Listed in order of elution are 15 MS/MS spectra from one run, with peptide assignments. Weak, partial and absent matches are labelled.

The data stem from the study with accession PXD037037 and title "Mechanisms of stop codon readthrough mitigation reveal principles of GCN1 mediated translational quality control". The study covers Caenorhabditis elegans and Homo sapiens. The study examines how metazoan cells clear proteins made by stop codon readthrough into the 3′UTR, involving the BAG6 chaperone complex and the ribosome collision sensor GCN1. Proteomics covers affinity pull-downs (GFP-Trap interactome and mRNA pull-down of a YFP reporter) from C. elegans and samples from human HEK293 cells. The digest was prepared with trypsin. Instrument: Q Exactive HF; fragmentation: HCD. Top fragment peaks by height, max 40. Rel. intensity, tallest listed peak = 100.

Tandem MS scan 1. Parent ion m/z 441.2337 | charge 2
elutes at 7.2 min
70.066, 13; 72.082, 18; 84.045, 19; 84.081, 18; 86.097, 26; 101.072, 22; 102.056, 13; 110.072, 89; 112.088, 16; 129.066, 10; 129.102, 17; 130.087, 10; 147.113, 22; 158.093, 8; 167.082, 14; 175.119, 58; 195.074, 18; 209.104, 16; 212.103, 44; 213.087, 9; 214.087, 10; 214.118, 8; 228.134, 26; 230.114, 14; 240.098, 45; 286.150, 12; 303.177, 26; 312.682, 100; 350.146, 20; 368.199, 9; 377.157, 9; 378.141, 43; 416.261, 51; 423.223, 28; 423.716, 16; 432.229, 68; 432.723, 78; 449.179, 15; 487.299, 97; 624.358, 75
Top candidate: QEHALQR (0.99)
Assigned peaks:
175.119  y1 +R
303.177  y2 +Q
416.261  y3 +L
487.299  y4 +A
624.358  y5 +H
312.682  y5(2+)
158.093  y1-17
286.150  y2-17
368.199  y6-18(2+)
240.098  b2-18
377.157  b3-18
378.141  b3-17
449.179  b4-17
101.072  a1
230.114  a2
432.229  precursor-18(2+)
432.723  precursor-17(2+)
209.104  int. HA
84.045  imm. E-18
86.097  imm. L/I
102.056  imm. E
110.072  imm. H
112.088  imm. R-17

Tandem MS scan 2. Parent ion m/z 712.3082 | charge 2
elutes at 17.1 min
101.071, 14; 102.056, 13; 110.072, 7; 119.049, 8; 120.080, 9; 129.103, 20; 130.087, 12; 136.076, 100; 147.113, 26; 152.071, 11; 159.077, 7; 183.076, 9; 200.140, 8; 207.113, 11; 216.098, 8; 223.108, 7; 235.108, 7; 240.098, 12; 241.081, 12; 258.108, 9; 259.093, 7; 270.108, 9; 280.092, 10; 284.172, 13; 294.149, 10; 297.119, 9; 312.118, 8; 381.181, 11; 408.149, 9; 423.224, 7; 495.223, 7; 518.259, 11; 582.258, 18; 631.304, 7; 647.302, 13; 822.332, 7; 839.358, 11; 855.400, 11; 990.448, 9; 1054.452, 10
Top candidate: [Gln->pyro-Glu]-QAEEQNAEEQHK (0.90)
Assigned peaks:
147.113  y1 +K
284.172  y2 +H
855.400  y7
183.076  b2 +[Gln->pyro-Glu]-QA
312.118  b3 +E
129.103  y1-18
130.087  y1-17
101.071  imm. Q
102.056  imm. E
110.072  imm. H

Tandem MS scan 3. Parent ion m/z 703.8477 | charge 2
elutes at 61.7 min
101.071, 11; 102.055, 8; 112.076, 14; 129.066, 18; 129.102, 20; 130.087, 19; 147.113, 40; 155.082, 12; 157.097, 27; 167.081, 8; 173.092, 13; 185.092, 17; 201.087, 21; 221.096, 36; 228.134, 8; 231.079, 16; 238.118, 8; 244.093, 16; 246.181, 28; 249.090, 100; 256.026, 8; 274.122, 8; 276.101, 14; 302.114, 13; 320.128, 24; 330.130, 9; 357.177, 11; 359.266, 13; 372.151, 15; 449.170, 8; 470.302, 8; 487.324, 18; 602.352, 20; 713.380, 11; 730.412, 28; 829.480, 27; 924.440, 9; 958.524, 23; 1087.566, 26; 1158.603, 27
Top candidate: M[Oxidation]TAEEVQDQIVK (0.99)
Assigned peaks:
147.113  y1 +K
246.181  y2 +V
359.266  y3 +I
487.324  y4 +Q
602.352  y5 +D
730.412  y6 +Q
829.480  y7 +V
958.524  y8 +E
1087.566  y9 +E
1158.603  y10 +A
249.090  b2 +M[Oxidation]T
320.128  b3 +A
449.170  b4 +E
129.102  y1-18
130.087  y1-17
470.302  y4-17
713.380  y6-17
185.092  b2-64
231.079  b2-18
302.114  b3-18
221.096  a2
155.082  int. TA-18
173.092  int. TA
201.087  int. AE
228.134  int. VQ
244.093  int. QD
330.130  int. AEE
357.177  int. EVQ
372.151  int. QDQ
101.071  imm. Q
102.055  imm. E

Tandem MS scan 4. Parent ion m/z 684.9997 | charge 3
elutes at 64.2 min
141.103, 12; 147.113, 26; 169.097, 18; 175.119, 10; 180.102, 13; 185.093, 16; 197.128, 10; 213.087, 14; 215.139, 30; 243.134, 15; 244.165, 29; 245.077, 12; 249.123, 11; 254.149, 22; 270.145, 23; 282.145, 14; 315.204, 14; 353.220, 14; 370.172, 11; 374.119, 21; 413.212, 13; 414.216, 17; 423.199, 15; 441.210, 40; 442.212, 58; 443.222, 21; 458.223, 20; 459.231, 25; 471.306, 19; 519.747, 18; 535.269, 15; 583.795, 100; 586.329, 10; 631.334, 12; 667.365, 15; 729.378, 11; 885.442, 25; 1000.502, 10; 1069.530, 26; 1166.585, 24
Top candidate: IEDEEISAPPSPSDDAPRK (0.90)
Assigned peaks:
147.113  y1 +K
471.306  y4 +APR
586.329  y5 +D
885.442  y8 +PSD
443.222  y8(2+)
1069.530  y10 +PS
535.269  y10(2+)
1166.585  y11 +P
583.795  y11(2+)
243.134  b2 +IE
215.139  a2
282.145  int. PPS
374.119  int. EDE

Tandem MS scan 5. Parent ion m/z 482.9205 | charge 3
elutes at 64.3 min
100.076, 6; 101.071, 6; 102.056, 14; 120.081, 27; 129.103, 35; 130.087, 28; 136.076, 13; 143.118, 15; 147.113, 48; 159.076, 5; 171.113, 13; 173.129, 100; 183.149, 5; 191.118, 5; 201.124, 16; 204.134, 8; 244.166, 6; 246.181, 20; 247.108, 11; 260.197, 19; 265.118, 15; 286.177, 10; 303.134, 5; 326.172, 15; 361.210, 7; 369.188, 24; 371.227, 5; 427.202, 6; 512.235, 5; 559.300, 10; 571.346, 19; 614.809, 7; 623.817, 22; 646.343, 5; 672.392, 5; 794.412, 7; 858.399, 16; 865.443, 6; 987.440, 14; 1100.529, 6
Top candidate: SLEQRELSDELK (0.90)
Assigned peaks:
147.113  y1 +K
260.197  y2 +L
559.300  y9(2+)
623.817  y10(2+) +E
201.124  b2 +SL
129.103  y1-18
130.087  y1-17
371.227  y3-18
614.809  y10-18(2+)
173.129  a2
101.071  imm. Q
102.056  imm. E

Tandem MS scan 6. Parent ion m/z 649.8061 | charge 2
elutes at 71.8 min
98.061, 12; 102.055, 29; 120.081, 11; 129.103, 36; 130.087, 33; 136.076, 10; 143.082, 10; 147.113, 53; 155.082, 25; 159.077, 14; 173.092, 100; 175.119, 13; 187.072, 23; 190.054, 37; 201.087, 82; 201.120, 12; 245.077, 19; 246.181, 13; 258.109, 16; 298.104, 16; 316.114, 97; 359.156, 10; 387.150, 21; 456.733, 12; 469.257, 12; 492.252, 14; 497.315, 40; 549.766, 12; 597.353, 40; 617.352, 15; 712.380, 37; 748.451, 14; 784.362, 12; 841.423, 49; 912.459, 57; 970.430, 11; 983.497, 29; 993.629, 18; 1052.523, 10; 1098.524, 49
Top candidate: AEDAAEDFFRK (0.99)
Assigned peaks:
147.113  y1 +K
597.353  y4 +FFR
712.380  y5 +D
841.423  y6 +E
912.459  y7 +A
456.733  y7(2+)
983.497  y8 +A
492.252  y8(2+)
1098.524  y9 +D
549.766  y9(2+)
201.087  b2 +AE
316.114  b3 +D
387.150  b4 +A
129.103  y1-18
130.087  y1-17
298.104  b3-18
173.092  a2
359.156  a4
143.082  int. AA
159.077  int. DA-28
187.072  int. DA
245.077  int. ED
258.109  int. DAA
102.055  imm. E
120.081  imm. F

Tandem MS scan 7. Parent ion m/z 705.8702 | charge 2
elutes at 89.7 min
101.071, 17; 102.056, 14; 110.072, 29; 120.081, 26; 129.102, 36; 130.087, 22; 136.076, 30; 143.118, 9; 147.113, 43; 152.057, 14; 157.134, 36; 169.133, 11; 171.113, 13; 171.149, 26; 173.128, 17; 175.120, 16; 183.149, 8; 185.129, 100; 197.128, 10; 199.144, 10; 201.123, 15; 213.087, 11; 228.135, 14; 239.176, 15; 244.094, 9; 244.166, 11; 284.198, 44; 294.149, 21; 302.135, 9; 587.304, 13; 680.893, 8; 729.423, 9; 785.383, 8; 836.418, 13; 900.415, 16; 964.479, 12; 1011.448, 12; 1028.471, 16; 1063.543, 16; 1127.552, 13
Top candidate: LAVVQDYNTLM[Oxidation]K (0.99)
Assigned peaks:
147.113  y1 +K
294.149  y2 +M[Oxidation]
785.383  y6
900.415  y7 +D
1028.471  y8 +Q
1127.552  y9 +V
185.129  b2 +LA
284.198  b3 +V
129.102  y1-18
130.087  y1-17
836.418  y7-64
964.479  y8-64
1011.448  y8-17
1063.543  y9-64
157.134  a2
143.118  int. AV-28
171.113  int. AV
171.149  int. VV-28
199.144  int. VV
228.135  int. VQ
244.094  int. QD
101.071  imm. Q
136.076  imm. Y

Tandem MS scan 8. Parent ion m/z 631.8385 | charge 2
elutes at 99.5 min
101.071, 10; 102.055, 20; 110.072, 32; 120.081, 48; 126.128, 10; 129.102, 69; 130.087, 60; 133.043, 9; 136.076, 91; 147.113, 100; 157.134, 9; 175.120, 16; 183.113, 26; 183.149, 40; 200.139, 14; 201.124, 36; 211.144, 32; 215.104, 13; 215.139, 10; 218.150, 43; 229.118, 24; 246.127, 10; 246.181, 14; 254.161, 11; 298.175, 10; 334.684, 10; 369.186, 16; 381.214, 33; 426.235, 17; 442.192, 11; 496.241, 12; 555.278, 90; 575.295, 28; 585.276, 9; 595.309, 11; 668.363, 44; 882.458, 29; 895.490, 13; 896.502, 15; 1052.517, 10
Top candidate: TNEPILEYRK (0.40) or PLSGETPLSAYK (0.05)
Assigned peaks, taking the likeliest candidate:
147.113  y1 +K
442.192  b4
555.278  b5 +I
668.363  b6 +L
129.102  y1-18
130.087  y1-17
102.055  imm. E
136.076  imm. Y

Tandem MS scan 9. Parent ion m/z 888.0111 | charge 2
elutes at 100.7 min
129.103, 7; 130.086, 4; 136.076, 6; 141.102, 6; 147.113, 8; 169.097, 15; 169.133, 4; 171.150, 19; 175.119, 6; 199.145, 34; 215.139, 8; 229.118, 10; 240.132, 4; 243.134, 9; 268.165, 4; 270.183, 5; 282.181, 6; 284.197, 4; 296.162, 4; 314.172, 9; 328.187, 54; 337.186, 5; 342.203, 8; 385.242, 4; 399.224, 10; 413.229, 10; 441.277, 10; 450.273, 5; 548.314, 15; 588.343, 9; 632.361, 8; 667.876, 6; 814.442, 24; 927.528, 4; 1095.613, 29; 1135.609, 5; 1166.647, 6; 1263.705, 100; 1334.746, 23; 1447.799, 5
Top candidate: VVEIAPAPALPEGVREK (0.99)
Assigned peaks:
147.113  y1 +K
588.343  y5
814.442  y7 +PE
927.528  y8 +L
1095.613  y10 +PA
548.314  y10(2+)
1166.647  y11 +A
1263.705  y12 +P
632.361  y12(2+)
1334.746  y13 +A
667.876  y13(2+)
199.145  b2 +VV
328.187  b3 +E
441.277  b4 +I
129.103  y1-18
130.086  y1-17
171.150  a2
141.102  int. AP-28
169.097  int. AP
215.139  int. EI-28
229.118  int. VE
240.132  int. APA
243.134  int. EI
282.181  int. IAP
296.162  int. EIA-18
314.172  int. EIA
337.186  int. APAP
342.203  int. VEI
450.273  int. PAPAL

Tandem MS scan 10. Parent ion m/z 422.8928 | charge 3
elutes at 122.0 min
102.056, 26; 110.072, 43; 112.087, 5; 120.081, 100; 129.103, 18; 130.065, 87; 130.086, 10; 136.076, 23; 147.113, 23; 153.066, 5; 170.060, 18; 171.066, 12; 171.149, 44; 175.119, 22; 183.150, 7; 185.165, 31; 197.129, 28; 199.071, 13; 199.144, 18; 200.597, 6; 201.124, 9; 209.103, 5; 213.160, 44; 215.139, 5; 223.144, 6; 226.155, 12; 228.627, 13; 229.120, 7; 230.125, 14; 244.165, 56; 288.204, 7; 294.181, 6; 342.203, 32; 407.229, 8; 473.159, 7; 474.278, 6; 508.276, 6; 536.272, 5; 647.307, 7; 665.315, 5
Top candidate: LVELFEEYPK (0.99)
Assigned peaks:
147.113  y1 +K
244.165  y2 +P
407.229  y3 +Y
536.272  y4 +E
665.315  y5 +E
213.160  b2 +LV
342.203  b3 +E
129.103  y1-18
130.086  y1-17
226.155  y2-18
647.307  y5-18
185.165  a2
201.124  int. VE-28
229.120  int. VE
102.056  imm. E
120.081  imm. F
136.076  imm. Y

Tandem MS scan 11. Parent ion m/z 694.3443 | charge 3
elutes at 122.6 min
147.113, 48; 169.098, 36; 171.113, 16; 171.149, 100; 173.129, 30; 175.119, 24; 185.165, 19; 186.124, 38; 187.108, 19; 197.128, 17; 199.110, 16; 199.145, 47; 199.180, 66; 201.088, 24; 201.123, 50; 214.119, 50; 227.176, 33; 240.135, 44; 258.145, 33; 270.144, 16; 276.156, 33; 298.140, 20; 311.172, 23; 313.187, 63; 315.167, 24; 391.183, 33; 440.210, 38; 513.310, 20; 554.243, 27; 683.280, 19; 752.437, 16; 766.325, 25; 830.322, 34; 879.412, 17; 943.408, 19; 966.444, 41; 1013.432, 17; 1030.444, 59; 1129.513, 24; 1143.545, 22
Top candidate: VVNVTPAAAEVSLM[Oxidation]EYDEK (0.99)
Assigned peaks:
147.113  y1 +K
276.156  y2 +E
391.183  y3 +D
554.243  y4 +Y
683.280  y5 +E
830.322  y6 +M[Oxidation]
943.408  y7 +L
1030.444  y8 +S
1129.513  y9 +V
199.145  b2 +VV
313.187  b3 +N
513.310  b5 +VT
752.437  b8 +PAA
258.145  y2-18
766.325  y6-64
879.412  y7-64
966.444  y8-64
1013.432  y8-17
171.149  a2
169.098  int. PA
173.129  int. VT-28
186.124  int. VN-28
187.108  int. VS
201.088  int. AE
201.123  int. VT
214.119  int. VN
240.135  int. PAA
270.144  int. TPA
311.172  int. PAAA
315.167  int. NVT

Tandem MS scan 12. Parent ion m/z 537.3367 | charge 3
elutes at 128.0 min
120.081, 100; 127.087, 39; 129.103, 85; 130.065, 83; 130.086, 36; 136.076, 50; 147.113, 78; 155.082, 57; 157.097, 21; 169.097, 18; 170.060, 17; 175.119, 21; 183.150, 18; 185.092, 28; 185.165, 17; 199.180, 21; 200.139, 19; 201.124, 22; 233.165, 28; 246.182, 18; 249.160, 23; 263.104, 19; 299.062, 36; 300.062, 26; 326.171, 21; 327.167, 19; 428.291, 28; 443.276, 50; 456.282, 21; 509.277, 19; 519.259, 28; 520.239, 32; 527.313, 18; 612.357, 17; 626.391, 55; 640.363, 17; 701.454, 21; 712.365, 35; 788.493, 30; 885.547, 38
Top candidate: VAKIDVVPSAASLIVK (0.90)
Assigned peaks:
147.113  y1 +K
246.182  y2 +V
701.454  y7
788.493  y8 +S
885.547  y9 +P
443.276  y9(2+)
527.313  b5
626.391  b6 +V
129.103  y1-18
130.086  y1-17
327.167  int. PSAA
456.282  int. KIDV

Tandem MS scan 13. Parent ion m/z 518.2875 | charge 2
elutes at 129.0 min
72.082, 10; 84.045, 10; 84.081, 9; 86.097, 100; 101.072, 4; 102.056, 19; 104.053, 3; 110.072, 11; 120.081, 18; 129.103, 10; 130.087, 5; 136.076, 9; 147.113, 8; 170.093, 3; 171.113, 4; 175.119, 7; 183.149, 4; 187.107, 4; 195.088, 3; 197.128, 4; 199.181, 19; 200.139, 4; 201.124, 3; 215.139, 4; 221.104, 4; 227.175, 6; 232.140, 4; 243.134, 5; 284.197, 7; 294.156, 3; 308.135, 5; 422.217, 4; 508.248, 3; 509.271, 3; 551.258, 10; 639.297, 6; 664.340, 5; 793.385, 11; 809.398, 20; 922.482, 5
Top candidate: ILGLMFEGR (0.99)
Assigned peaks:
175.119  y1 +R
232.140  y2 +G
508.248  y4 +FE
639.297  y5 +M
809.398  y7 +GL
922.482  y8 +L
227.175  b2 +IL
284.197  b3 +G
199.181  a2
171.113  int. LG
84.045  imm. E-18
86.097  imm. L/I
102.056  imm. E
104.053  imm. M
120.081  imm. F

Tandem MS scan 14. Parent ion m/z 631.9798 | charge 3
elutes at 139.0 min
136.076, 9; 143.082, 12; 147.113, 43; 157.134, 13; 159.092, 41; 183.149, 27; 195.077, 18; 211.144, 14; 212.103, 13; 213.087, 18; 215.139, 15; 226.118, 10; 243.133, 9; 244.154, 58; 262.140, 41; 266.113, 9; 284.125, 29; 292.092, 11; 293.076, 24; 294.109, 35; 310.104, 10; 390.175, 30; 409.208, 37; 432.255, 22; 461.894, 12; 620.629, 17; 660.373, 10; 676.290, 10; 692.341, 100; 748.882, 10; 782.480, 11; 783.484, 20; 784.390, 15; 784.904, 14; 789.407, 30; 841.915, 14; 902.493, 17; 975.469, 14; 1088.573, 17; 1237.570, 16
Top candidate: NPDALPC[Carbamidomethyl]RFDLSVFDK (0.90)
Assigned peaks:
147.113  y1 +K
262.140  y2 +D
409.208  y3 +F
692.341  y11(2+)
748.882  y12(2+) +L
841.915  y14(2+) +DA
212.103  b2 +NP
195.077  b2-17
310.104  b3-17
284.125  int. PDA
676.290  int. PC[Carbamidomethyl]RFD

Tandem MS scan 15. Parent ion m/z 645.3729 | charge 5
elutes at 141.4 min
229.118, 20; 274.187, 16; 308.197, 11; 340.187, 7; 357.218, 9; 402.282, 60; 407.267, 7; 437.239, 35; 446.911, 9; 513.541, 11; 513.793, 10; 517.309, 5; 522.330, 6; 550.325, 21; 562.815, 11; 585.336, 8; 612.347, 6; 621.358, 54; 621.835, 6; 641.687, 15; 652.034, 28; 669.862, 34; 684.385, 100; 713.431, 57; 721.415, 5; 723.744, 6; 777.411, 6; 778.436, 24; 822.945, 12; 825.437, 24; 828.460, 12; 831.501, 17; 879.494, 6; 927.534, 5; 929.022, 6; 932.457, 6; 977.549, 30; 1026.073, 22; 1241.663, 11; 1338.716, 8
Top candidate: EVLPPLELAPLPPVLPREPTHVDPVDVRK (0.90)
Assigned peaks:
402.282  y3 +VRK
517.309  y4 +D
713.431  y6 +PV
357.218  y6(2+)
828.460  y7 +D
927.534  y8 +V
822.945  y14(2+)
879.494  y15(2+) +L
929.022  y16(2+) +V
977.549  y17(2+) +P
652.034  y17(3+)
1026.073  y18(2+) +P
684.385  y18(3+)
229.118  b2 +EV
778.436  b7
308.197  int. LPP
340.187  int. PLE
407.267  int. VLPP
437.239  int. PPLE
550.325  int. PPLEL
621.358  int. PPLELA